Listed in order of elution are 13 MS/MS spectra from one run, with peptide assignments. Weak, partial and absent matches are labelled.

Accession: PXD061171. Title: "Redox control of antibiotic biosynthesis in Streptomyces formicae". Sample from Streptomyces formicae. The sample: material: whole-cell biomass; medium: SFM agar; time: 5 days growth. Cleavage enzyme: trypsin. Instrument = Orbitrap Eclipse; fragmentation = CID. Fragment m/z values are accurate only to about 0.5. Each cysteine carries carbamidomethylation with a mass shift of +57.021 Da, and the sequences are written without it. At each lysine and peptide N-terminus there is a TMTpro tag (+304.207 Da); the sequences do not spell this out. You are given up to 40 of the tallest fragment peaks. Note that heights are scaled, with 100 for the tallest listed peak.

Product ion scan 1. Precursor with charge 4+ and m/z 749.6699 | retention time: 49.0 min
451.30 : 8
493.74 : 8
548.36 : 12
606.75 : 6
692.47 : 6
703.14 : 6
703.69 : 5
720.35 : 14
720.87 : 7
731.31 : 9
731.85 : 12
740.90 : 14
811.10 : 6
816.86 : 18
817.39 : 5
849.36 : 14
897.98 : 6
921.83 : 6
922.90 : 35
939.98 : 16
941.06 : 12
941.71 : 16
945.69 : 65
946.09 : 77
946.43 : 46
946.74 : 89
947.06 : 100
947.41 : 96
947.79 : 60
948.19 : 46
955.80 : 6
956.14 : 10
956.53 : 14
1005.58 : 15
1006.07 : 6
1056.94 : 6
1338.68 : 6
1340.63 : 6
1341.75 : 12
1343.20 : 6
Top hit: GGEQPGRPELNAPSTSTEKK (90%)
Share of listed intensity explained: 13%
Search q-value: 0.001
Source protein: Mesaconyl-CoA hydratase (KY5_6784c, A0A291QJP7)
Position in protein: 156-175
Ions assigned: y1 (451.30), y13++ (1005.58), y17+++ (816.86), b3 (548.36), b7++ (493.74), b9++ (606.75), b11++ (720.35), b16++ (941.71), b18++ (1056.94), b19+++ (849.36)

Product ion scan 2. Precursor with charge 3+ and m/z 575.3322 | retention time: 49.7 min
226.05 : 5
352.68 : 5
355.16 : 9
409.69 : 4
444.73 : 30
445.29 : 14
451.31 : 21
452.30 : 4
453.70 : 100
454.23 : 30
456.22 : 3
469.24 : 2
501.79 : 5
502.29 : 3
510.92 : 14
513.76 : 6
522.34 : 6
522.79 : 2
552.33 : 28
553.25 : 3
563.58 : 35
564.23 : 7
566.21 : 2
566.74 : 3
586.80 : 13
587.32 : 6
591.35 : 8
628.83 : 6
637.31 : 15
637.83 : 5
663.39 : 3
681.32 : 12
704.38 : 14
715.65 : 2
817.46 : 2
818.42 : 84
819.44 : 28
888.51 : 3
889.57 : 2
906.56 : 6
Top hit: SQALNPQETK (99%)
Share of listed intensity explained: 73%
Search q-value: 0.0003
Source protein: HigA protein (Antitoxin to HigB) (KY5_4548c, A0A291QDH5)
Position in protein: 255-264
Ions assigned: y1 (451.31), y2 (552.33), y3 (681.32), y5 (906.56), y5++ (453.70), y6++ (510.92), b3 (591.35), b4 (704.38), b5 (818.42), b5++ (409.69), b7++ (522.34), b8++ (586.80), b9++ (637.31), y3-H2O (663.39), y5-H2O (888.51), y5-H2O++ (444.73), y6-H2O++ (501.79), y1 iso1 (452.30), y2 iso1 (553.25), b5 iso1 (819.44)

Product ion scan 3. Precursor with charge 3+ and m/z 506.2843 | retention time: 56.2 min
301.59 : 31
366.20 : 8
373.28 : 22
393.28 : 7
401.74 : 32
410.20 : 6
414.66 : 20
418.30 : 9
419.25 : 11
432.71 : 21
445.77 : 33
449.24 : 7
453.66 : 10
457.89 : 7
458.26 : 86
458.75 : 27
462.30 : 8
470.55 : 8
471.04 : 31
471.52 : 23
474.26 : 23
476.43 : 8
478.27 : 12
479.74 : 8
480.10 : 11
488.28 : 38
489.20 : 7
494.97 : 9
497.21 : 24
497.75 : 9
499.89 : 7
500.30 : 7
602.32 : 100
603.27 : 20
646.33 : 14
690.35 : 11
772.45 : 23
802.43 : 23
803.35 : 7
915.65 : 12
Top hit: AVNGVGLPGGESR (90%)
Share of listed intensity explained: 54%
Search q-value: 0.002
Source protein: Cellulosomal protein (KY5_6410c, A0A291QIP1)
Position in protein: 329-341
Ions assigned: y6 (602.32), y6++ (301.59), y8 (772.45), b4 (646.33), b6 (802.43), b6++ (401.74), b7 (915.65), b7++ (458.26), y5-NH3 (488.28), b7-H2O++ (449.24), y3-H2O or b5++ (373.28), y5-NH3 iso1 (489.20), y6 iso1 (603.27), b6 iso1 (803.35)

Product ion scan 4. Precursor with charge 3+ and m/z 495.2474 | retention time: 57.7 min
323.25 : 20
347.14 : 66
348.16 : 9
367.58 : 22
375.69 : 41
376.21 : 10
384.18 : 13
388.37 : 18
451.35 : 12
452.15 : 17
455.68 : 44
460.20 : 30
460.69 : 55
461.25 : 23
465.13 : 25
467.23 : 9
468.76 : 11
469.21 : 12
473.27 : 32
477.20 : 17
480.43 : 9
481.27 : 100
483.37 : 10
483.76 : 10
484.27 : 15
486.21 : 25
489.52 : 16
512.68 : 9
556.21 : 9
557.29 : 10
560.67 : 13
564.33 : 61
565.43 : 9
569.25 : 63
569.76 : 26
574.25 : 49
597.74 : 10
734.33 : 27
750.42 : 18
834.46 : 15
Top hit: STAWCNIGDR (99%)
Share of listed intensity explained: 49%
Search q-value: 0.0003
Source protein: Secreted protein (KY5_0778c, A0A291Q2S8)
Position in protein: 99-108
Ions assigned: y3 (347.14), y4 (460.20), y5 (574.25), y6 (734.33), y6++ (367.58), y7++ (460.69), b3 (564.33), b4 (750.42), b5++ (455.68), b6++ (512.68), b7++ (569.25), b8++ (597.74), y5-NH3 (557.29), p-H2O+++ (489.52), b3 iso1 (565.43)

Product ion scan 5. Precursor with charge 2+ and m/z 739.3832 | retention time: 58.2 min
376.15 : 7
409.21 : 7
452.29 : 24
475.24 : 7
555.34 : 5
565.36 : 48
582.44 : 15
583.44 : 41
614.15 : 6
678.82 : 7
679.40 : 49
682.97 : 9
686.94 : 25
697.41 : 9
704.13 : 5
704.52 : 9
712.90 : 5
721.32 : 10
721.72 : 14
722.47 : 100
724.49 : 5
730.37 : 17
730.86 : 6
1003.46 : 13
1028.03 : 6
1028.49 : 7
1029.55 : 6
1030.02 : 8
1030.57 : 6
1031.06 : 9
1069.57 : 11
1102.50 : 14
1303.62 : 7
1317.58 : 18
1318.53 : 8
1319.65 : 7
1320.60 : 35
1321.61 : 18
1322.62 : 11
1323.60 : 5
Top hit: AVSGSFSEYAR (90%)
Share of listed intensity explained: 13%
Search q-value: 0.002
Source protein: D-serine/D-alanine/glycine transporter (KY5_3054c, A0A291Q8W8)
Position in protein: 98-108
Ions assigned: y3 (409.21), y9 (1003.46), y10 (1102.50), b1 (376.15), b2 (475.24), b8 (1069.57), b10 (1303.62), p-H2O++ (730.37)

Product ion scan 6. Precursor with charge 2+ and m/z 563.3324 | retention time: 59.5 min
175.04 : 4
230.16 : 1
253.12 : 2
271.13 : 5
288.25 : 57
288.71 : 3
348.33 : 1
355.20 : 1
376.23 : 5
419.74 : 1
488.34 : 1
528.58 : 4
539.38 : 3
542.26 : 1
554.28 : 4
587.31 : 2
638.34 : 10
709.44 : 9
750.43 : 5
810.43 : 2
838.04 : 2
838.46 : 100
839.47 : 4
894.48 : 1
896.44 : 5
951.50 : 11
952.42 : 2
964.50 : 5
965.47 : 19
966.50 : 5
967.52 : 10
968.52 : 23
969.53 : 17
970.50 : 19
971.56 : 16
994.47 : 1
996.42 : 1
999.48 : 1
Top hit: AYVAELR (99%)
Share of listed intensity explained: 61%
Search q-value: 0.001
Source protein: Aspartyl/glutamyl-tRNA(Asn/Gln) amidotransferase subunit B (gatB, A0A291QGN3)
Position in protein: 193-199
Ions assigned: y1 (175.04), y2 (288.25), y5 (587.31), y6 (750.43), b1 (376.23), b2 (539.38), b3 (638.34), b4 (709.44), b5 (838.46), b6 (951.50), y2-NH3 (271.13), a5 (810.43), p-H2O++ (554.28), b5 iso1 (839.47), b6 iso1 (952.42)

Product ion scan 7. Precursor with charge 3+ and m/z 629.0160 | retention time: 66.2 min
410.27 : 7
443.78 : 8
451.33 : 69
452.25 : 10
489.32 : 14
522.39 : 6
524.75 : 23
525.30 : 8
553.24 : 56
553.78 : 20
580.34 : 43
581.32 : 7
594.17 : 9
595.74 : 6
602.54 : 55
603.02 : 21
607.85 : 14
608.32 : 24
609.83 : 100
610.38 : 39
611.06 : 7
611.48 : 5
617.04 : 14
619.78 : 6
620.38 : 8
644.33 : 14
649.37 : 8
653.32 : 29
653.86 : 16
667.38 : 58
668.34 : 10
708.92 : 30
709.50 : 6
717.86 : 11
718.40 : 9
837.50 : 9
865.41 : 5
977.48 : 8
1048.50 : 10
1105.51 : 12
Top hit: LDGQCVAGLSEK (99%)
Share of listed intensity explained: 65%
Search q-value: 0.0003
Source protein: triacylglycerol lipase (KY5_1594c, A0A291Q4U8)
Position in protein: 184-195
Ions assigned: y1 (451.33), y2 (580.34), y3 (667.38), y5 (837.50), b4 (718.40), b6 (977.48), b6++ (489.32), b7 (1048.50), b7++ (524.75), b8 (1105.51), b8++ (553.24), b9++ (609.83), b10++ (653.32), b11++ (717.86), y3-H2O (649.37), b10-H2O++ (644.33), b11-H2O++ (708.92), y1 iso1 (452.25), y2 iso1 (581.32), y3 iso1 (668.34)

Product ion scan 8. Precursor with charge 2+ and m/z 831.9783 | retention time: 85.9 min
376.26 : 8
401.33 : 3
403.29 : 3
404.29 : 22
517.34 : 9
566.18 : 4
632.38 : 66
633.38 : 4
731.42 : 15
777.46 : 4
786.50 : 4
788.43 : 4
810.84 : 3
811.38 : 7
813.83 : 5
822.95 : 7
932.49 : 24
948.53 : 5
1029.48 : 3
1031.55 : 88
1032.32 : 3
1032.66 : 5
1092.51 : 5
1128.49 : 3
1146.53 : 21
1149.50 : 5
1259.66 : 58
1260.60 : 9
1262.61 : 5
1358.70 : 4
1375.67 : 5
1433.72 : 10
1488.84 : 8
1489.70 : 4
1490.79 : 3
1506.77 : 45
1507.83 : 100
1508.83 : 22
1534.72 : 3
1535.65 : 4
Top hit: VLDVGCGSGLLLR (99%)
Share of listed intensity explained: 63%
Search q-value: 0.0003
Source protein: Methyltransferase (KY5_6657, A0A291QJQ8)
Position in protein: 45-57
Ions assigned: y3 (401.33), y9 (932.49), y10 (1031.55), y11 (1146.53), y12 (1259.66), b1 (404.29), b2 (517.34), b3 (632.38), b4 (731.42), b5 (788.43), b6 (948.53), b8 (1092.51), b9 (1149.50), b10 (1262.61), b11 (1375.67), b12 (1488.84), y11-H2O (1128.49), b11-NH3 (1358.70), a1 (376.26), p-H2O++ (822.95), b3 iso1 (633.38), y12 iso1 (1260.60), b12 iso1 (1489.70)

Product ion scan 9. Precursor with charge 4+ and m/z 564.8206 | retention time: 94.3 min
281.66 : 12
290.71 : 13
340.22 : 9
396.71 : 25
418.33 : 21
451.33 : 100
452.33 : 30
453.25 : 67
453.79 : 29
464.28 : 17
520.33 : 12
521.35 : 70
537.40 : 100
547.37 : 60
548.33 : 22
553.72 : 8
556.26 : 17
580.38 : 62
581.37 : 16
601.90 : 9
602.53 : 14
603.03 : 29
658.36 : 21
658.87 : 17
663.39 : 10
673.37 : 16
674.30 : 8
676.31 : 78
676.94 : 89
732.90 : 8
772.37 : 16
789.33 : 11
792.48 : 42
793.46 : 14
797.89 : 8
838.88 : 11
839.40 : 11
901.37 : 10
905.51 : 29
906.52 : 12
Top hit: TGTVELPAEIFDVEK (90%)
Share of listed intensity explained: 51%
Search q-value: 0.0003
Source protein: Large ribosomal subunit protein uL4 (rplD, A0A291QEB1)
Position in protein: 14-28
Ions assigned: y1 (451.33), y2 (580.38), y2++ (290.71), y3++ (340.22), y9++ (676.31), y10++ (732.90), y11++ (797.89), b4 (663.39), b5 (792.48), b6 (905.51), b8++ (537.40), b9++ (601.90), b10++ (658.36), b12++ (789.33), b13++ (839.40), y1 iso1 (452.33), y2 iso1 (581.37), b5 iso1 (793.46), b6 iso1 (906.52)

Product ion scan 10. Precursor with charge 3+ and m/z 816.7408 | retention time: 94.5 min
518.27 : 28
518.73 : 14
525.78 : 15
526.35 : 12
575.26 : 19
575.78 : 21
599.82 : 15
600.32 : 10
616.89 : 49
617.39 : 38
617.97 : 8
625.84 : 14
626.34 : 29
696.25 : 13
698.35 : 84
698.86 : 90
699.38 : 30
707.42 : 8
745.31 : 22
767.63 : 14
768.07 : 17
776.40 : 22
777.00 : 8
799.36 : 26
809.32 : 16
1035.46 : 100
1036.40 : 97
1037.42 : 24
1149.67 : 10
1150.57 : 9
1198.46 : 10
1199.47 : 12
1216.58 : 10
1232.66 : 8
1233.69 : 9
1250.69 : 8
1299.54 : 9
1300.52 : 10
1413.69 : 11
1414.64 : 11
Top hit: LLFDAEGVTYPEPFDM(ox)QR (90%)
Share of listed intensity explained: 42%
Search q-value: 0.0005
Source protein: Iron utilization protein (KY5_1423, A0A291Q3Y7)
Position in protein: 52-69
Ions assigned: y6 (809.32), y8 (1035.46), y8++ (518.27), y9 (1198.46), y9++ (599.82), y10 (1299.54), b8 (1149.67), b9 (1250.69), b9++ (626.34), b10 (1413.69), b10++ (707.42), b9-H2O (1232.66), b9-H2O++ (616.89), b10-H2O++ (698.35), b8 iso1 (1150.57), b10 iso1 (1414.64)

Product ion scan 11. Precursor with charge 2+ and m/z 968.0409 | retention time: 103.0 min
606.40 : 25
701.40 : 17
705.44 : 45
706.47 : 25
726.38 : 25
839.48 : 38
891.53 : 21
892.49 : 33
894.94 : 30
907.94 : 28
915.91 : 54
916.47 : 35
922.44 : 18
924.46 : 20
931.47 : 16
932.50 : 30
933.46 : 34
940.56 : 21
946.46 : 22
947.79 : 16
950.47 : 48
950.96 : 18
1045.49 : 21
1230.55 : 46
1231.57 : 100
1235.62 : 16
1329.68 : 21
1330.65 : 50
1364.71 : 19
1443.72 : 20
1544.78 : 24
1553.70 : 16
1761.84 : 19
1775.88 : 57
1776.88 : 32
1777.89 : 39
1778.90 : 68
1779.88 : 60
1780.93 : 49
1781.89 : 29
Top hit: STLVGEITEELAGVGR (90%)
Share of listed intensity explained: 16%
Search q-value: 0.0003
Source protein: UvrABC system protein A (KY5_7435c, A0A291QLV9)
Position in protein: 508-523
Ions assigned: y7 (701.40), y9 (931.47), y12 (1230.55), y13 (1329.68), b3 (606.40), b4 (705.44), b6 (891.53), b4 iso1 (706.47)

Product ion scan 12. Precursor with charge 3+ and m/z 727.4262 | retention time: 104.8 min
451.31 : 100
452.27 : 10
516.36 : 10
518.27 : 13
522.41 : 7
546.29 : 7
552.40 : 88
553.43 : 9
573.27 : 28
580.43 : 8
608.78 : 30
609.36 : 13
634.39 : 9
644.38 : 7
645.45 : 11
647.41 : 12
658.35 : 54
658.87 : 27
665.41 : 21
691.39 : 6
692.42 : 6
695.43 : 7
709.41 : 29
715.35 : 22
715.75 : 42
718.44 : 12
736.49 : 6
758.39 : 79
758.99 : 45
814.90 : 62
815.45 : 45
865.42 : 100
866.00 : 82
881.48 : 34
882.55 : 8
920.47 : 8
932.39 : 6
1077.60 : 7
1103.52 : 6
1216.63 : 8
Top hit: GALVVEDDLVEALTK (99%)
Share of listed intensity explained: 59%
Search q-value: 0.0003
Source protein: D-3-phosphoglycerate dehydrogenase (KY5_2969, A0A291Q918)
Position in protein: 228-242
Ions assigned: y1 (451.31), y2 (552.40), y3 (665.41), y4 (736.49), y7 (1077.60), b3 (546.29), b4 (645.45), b8 (1103.52), b9 (1216.63), b9++ (608.78), b10++ (658.35), b12++ (758.39), b13++ (814.90), y3-H2O (647.41), y4-H2O (718.44), a3 (518.27), y5 or b14++ (865.42), y1 iso1 (452.27), y2 iso1 (553.43)

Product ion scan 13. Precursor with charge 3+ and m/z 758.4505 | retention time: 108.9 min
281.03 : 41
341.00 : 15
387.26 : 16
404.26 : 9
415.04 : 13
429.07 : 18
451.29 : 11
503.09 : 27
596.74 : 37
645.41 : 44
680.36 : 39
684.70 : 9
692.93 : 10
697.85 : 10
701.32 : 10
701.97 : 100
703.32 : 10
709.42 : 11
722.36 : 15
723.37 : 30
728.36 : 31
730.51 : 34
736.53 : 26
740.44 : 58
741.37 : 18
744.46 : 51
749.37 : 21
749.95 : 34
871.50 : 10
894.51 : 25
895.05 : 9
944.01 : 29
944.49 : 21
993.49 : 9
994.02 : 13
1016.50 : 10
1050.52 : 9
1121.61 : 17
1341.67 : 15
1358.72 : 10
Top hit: LSAELLISAEASANLVVLR (60%) / none of these (40%)
Ions assigned: y3 (387.26), y8 (871.50), y14++ (728.36), b11++ (701.97), b15++ (894.51), b16++ (944.01), b17++ (994.02), b18++ (1050.52), b11-H2O++ (692.93), b12-H2O++ (736.53)